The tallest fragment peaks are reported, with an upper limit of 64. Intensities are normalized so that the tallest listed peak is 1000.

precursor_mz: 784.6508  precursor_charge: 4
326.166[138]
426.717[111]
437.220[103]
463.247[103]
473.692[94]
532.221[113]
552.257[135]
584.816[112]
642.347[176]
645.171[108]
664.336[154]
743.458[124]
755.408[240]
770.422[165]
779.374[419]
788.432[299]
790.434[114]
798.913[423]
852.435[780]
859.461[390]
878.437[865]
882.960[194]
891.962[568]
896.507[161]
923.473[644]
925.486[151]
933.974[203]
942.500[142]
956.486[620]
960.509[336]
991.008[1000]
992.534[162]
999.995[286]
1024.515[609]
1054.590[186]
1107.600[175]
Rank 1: KVDGELKWPDIVESWESLTAGM[+15.9949]M[+15.9949]QLLK [90%]
Modifications: oxidation on M22 and oxidation on M23
Molecular formula: C140H223N33O44S2
Explained intensity: 57%
Peak assignments: 852.435: y7, 426.717: y7++, 923.473: y8, 1024.515: y9, 642.347: b6, 755.408: b13++, 798.913: b14++, 891.962: b15++, 956.486: b16++, 999.995: b17++, 788.432: y7-CH4SO, 326.166: b3-NH3, 882.960: b15-H2O++, 991.008: b17-H2O++

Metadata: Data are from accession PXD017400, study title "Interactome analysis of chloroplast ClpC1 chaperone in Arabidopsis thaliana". The material is from Arabidopsis thaliana. Experimental condition: material: rosette leaf, StrepTactin affinity eluate. Digestion was done with trypsin. The peptides were measured on Q Exactive.